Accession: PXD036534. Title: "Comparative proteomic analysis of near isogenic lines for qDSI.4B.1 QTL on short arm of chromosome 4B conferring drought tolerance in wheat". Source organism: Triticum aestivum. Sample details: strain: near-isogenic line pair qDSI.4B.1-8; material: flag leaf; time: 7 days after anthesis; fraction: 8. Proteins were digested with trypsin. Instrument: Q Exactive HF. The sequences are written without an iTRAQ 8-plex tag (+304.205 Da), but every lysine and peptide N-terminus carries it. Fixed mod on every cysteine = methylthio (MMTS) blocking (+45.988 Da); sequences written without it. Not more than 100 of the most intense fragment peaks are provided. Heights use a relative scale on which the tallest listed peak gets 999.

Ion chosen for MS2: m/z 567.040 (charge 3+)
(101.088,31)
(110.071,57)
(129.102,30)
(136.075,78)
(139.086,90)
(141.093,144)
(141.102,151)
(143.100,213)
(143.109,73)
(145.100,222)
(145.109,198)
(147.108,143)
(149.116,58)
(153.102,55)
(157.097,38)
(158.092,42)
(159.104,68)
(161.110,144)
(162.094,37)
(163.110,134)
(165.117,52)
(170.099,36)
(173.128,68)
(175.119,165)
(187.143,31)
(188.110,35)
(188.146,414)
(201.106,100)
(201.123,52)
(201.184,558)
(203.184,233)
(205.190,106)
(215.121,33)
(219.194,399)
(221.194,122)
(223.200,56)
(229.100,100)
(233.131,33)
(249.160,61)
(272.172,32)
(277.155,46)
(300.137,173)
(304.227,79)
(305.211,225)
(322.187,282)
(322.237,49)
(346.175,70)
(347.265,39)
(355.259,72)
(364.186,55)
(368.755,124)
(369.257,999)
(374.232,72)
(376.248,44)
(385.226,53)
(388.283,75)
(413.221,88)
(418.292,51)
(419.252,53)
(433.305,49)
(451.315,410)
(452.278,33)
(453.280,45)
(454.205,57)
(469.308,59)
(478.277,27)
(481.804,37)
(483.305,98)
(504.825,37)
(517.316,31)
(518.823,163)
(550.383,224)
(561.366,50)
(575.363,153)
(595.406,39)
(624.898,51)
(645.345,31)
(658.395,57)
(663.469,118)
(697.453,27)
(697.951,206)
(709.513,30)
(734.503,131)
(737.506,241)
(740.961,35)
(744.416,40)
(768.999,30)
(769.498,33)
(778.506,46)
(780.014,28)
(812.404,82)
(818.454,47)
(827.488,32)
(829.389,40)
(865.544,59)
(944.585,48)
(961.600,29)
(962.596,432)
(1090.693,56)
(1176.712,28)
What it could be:
* KPMALVK, 99%
Mods: only the fixed ones | Theoretical neutral mass: 1698.0994 Da | Bond coverage: 6 of 6 | Neutral mass: 1698.098 Da
Fragment assignments: 369.257 b1 2+, 962.596 y6, 451.315 y1, 737.506 b1, 305.211 whole tag, 550.383 y2, 300.137 int. PMA, 518.823 b4 2+, 575.363 b5 2+, 734.503 y4, 663.469 y3, 483.305 b3 2+, 413.221 int. PMAL, 865.544 y5, 624.898 b6 2+, 561.366 prec-NH3 3+, 433.305 y1-H2O, 481.804 y6 2+, 709.513 a1